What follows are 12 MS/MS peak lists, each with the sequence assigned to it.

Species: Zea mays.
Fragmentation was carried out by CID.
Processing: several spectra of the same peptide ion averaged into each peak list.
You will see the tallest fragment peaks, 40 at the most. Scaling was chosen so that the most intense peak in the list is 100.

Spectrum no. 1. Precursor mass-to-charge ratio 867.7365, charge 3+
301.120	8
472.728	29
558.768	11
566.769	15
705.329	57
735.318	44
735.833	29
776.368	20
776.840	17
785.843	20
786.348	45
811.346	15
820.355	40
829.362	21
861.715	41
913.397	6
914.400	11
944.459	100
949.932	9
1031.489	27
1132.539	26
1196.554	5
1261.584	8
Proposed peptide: YHPQIEGLEESGETSPAAPSSEASK [90%]
Elemental formula: C110H169N29O44
Bond coverage: 8 of 24
Peak labels:
mz,ion
705.329,y7
776.368,y8
944.459,y10
472.728,y10(2+)
1031.489,y11
1132.539,y12
566.769,y12(2+)
1261.584,y13
301.120,b2
1196.554,b10
735.318,b13(2+)
785.843,b14(2+)
829.362,b15(2+)
913.397,b17(2+)
776.840,b14-H2O(2+)
820.355,b15-H2O(2+)
861.715,parent-H2O(3+)

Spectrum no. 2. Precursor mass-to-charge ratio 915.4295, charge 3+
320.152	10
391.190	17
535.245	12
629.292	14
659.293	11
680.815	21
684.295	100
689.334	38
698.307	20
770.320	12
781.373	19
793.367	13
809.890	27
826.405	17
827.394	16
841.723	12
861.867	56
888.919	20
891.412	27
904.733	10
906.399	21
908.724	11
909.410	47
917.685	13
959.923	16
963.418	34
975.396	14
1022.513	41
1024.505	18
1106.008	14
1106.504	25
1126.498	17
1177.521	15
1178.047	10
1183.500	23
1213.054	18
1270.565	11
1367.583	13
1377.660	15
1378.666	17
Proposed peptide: YGVSQYKPVPSGNPSGYGNYTHPAGF [99%]
Elemental formula: C126H174N32O38
Bond coverage: 12 of 25
Peak labels:
mz,ion
391.190,y4
629.292,y6
906.399,y8
963.418,y9
1126.498,y10
1183.500,y11
1367.583,y13
684.295,y13(2+)
861.867,y17(2+)
959.923,y19(2+)
1213.054,y23(2+)
320.152,b3
535.245,b5
698.307,b6
826.405,b7
1022.513,b9
1377.660,b13
689.334,b13(2+)
781.373,b15(2+)
809.890,b16(2+)
891.412,b17(2+)
1177.521,b22(2+)
680.815,b13-NH3(2+)
909.410,parent-H2O(3+)
1378.666,b13 isotope

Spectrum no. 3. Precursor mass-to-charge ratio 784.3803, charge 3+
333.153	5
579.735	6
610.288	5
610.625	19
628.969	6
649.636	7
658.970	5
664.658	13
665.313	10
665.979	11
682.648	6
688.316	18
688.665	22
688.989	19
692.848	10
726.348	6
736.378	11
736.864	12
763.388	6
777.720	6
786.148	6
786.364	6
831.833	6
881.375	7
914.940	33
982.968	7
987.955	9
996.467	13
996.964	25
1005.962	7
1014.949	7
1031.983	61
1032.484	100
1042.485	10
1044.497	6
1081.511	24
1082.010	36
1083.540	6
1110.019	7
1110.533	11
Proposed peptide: VIEDHEIAHVAAVSAGNDYAVGN [90%]
Elemental formula: C101H155N29O36
Bond coverage: 8 of 22
Peak labels:
mz,ion
1044.497,b9
692.848,b13(2+)
736.378,b14(2+)
914.940,b18(2+)
996.467,b19(2+)
1031.983,b20(2+)
1081.511,b21(2+)
1110.019,b22(2+)
996.964,y20-NH3(2+)
987.955,b19-NH3(2+)
1032.484,b20(2+) isotope
1082.010,b21(2+) isotope
1110.533,b22(2+) isotope

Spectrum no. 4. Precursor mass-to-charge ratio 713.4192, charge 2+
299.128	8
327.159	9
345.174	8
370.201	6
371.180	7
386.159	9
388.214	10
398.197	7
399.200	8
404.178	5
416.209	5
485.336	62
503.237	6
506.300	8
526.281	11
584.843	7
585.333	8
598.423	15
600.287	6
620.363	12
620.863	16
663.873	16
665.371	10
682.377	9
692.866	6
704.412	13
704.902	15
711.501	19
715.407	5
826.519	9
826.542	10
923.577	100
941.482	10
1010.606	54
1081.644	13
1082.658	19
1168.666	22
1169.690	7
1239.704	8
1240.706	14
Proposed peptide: VSASASPDLLPIKK [99%]
Elemental formula: C64H112N16O20
Bond coverage: 10 of 13
Protein's organism: Zea mays
Peak labels:
mz,ion
485.336,y4
598.423,y5
711.501,y6
826.542,y7
923.577,y8
1010.606,y9
1081.644,y10
1168.666,y11
584.843,y11(2+)
1239.704,y12
620.363,y12(2+)
663.873,y13(2+)
345.174,b4
416.209,b5
503.237,b6
600.287,b7
941.482,b10
327.159,b4-H2O
398.197,b5-H2O
388.214,a5
704.412,parent-H2O(2+)
704.902,parent-NH3(2+)
620.863,y12(2+) isotope

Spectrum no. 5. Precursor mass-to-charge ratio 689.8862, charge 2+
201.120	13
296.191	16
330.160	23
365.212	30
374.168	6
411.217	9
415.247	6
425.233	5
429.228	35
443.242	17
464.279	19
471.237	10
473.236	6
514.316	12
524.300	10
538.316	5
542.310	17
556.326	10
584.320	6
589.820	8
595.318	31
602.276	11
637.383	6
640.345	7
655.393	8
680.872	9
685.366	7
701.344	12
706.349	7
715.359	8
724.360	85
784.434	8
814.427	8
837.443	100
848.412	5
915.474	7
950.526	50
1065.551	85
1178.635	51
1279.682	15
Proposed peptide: VTLDLLEMVFAK [99%]
Elemental formula: C64H107N13O18S
Bond coverage: 9 of 11
Protein's organism: Zea mays
Peak labels:
mz,ion
365.212,y3
464.279,y4
595.318,y5
724.360,y6
837.443,y7
950.526,y8
1065.551,y9
1178.635,y10
589.820,y10(2+)
1279.682,y11
640.345,y11(2+)
201.120,b2
429.228,b4
542.310,b5
655.393,b6
784.434,b7
915.474,b8
706.349,y6-H2O
296.191,b3-H2O
411.217,b4-H2O
524.300,b5-H2O
637.383,b6-H2O
514.316,a5
680.872,parent-H2O(2+)
330.160,TLD internal
374.168,LEM internal
443.242,TLDL internal
471.237,DLLE internal
473.236,LEMV internal

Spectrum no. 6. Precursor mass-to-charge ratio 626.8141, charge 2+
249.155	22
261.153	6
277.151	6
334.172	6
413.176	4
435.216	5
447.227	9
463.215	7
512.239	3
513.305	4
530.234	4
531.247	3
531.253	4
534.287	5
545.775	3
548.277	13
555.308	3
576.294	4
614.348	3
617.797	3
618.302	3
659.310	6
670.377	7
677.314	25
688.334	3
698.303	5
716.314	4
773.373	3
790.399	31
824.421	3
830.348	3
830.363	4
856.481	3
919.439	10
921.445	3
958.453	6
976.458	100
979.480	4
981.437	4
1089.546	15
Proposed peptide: YLGEIETWNK [99%]
Elemental formula: C58H85N13O18
Bond coverage: 8 of 9
Peak labels:
mz,ion
261.153,y2
447.227,y3
548.277,y4
677.314,y5
790.399,y6
919.439,y7
976.458,y8
1089.546,y9
277.151,b2
334.172,b3
463.215,b4
576.294,b5
531.253,y4-NH3
659.310,y5-H2O
773.373,y6-NH3
958.453,y8-H2O
249.155,a2
435.216,a4
617.797,parent-H2O(2+)
618.302,parent-NH3(2+)

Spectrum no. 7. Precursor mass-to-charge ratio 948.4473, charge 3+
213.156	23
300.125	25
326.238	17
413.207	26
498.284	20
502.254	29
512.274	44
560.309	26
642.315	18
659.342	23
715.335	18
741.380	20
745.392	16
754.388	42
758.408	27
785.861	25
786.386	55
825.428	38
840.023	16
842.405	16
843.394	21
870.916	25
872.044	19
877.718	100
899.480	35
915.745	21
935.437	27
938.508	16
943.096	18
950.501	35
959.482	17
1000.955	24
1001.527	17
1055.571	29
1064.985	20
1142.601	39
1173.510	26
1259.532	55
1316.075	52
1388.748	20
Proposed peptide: VILGDGC(+57.02)QMEGIANEAC(+57.02)SLAGHWGLGK [99%]
Elemental formula: C120H191N35O39S3
Bond coverage: 13 of 26
Protein's organism: Zea mays
Peak labels:
mz,ion
560.309,y5
754.388,y7
825.428,y8
938.508,y9
785.861,y15(2+)
842.405,y16(2+)
870.916,y17(2+)
935.437,y18(2+)
1000.955,y19(2+)
1064.985,y20(2+)
1173.510,y22(2+)
1259.532,y24(2+)
840.023,y24(3+)
1316.075,y25(2+)
877.718,y25(3+)
213.156,b2
326.238,b3
498.284,b5
715.335,b7
843.394,b8

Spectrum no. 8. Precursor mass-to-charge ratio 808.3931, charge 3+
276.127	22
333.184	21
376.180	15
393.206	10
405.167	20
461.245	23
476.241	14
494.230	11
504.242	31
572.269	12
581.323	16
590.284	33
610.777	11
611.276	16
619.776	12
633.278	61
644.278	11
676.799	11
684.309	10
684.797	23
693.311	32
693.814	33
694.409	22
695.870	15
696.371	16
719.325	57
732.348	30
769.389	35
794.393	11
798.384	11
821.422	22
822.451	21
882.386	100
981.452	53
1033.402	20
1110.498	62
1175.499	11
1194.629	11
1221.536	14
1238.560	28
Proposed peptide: VAGETGEMEEPVTGDVQIFLSSK [90%]
Elemental formula: C104H167N25O39S
Bond coverage: 6 of 22
Peak labels:
mz,ion
581.323,y5
694.409,y6
822.451,y7
1194.629,y11
695.870,y13(2+)
644.278,b7
1033.402,b10
696.371,y13(2+) isotope

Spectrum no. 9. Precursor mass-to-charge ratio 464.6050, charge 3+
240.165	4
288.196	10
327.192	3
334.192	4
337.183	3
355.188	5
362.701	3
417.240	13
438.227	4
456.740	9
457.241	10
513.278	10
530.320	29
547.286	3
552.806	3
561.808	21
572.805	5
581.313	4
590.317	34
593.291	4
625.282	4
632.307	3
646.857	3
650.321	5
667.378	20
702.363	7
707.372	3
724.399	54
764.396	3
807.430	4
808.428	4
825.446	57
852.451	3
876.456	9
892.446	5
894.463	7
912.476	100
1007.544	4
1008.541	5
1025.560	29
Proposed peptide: VLGPLSTGHLELR [99%]
Elemental formula: C62H106N18O18
Bond coverage: 11 of 12
Peak labels:
mz,ion
288.196,y2
417.240,y3
530.320,y4
667.378,y5
334.192,y5(2+)
724.399,y6
362.701,y6(2+)
825.446,y7
912.476,y8
456.740,y8(2+)
1025.560,y9
513.278,y9(2+)
561.808,y10(2+)
590.317,y11(2+)
646.857,y12(2+)
707.372,y6-NH3
807.430,y7-H2O
808.428,y7-NH3
894.463,y8-H2O
1007.544,y9-H2O
1008.541,y9-NH3
581.313,y11-H2O(2+)
355.188,GPLS internal
593.291,PLSTGH internal
457.241,y8(2+) isotope

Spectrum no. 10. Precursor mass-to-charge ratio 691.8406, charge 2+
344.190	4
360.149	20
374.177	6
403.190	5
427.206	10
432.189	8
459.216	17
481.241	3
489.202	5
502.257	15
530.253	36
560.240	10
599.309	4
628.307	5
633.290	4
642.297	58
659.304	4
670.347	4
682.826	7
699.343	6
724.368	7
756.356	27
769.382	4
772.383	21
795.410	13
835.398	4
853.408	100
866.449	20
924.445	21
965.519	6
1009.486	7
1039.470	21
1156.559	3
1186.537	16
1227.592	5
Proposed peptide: VPFDAPPVADFAH [99%]
Elemental formula: C66H91N15O18
Bond coverage: 12 of 12
Peak labels:
mz,ion
374.177,y3
489.202,y4
560.240,y5
659.304,y6
756.356,y7
853.408,y8
427.206,y8(2+)
924.445,y9
1039.470,y10
1186.537,y11
642.297,y12(2+)
344.190,b3
459.216,b4
530.253,b5
1009.486,b10
1156.559,b11
1227.592,b12
835.398,y8-H2O
633.290,y12-H2O(2+)
502.257,a5
682.826,parent-H2O(2+)
360.149,PFD internal

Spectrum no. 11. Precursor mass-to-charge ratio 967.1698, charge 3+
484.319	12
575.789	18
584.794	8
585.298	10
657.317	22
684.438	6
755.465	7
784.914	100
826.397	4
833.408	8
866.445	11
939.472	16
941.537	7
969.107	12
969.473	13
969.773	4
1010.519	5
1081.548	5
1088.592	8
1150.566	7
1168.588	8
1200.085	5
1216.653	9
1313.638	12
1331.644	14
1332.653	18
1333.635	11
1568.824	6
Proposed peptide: VSSAHASSVLAASYPPSAGAFDAASLPVLR [90%]
Elemental formula: C129H203N35O41
Bond coverage: 12 of 29
Peak labels:
mz,ion
484.319,y4
684.438,y6
755.465,y7
941.537,y9
1088.592,y10
1216.653,y12
1568.824,y16
784.914,y16(2+)
866.445,y17(2+)
826.397,b9
939.472,b10
1010.519,b11
1081.548,b12
1168.588,b13
584.794,b13(2+)
1331.644,b14
1150.566,b13-H2O
575.789,b13-H2O(2+)
657.317,b14-H2O(2+)
833.408,b18-H2O(2+)
585.298,b13(2+) isotope
1332.653,b14 isotope
1333.635,b14 2nd isotope

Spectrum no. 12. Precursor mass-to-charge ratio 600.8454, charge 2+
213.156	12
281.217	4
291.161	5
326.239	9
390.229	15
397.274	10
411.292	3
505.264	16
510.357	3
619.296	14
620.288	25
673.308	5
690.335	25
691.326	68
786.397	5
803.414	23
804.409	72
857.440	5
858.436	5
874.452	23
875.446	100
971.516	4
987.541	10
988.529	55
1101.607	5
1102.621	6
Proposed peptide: VLIALADN(+0.98)VGSK [99%]
Elemental formula: C53H93N13O18
Bond coverage: 9 of 11
Protein's organism: Zea mays
Peak labels:
mz,ion
291.161,y3
390.229,y4
505.264,y5
620.288,y6
691.326,y7
804.409,y8
875.446,y9
988.529,y10
1101.607,y11
213.156,b2
326.239,b3
397.274,b4
510.357,b5
673.308,y7-H2O
786.397,y8-H2O
857.440,y9-H2O
858.436,y9-NH3
971.516,y10-NH3
411.292,LIAL internal
1102.621,y11 isotope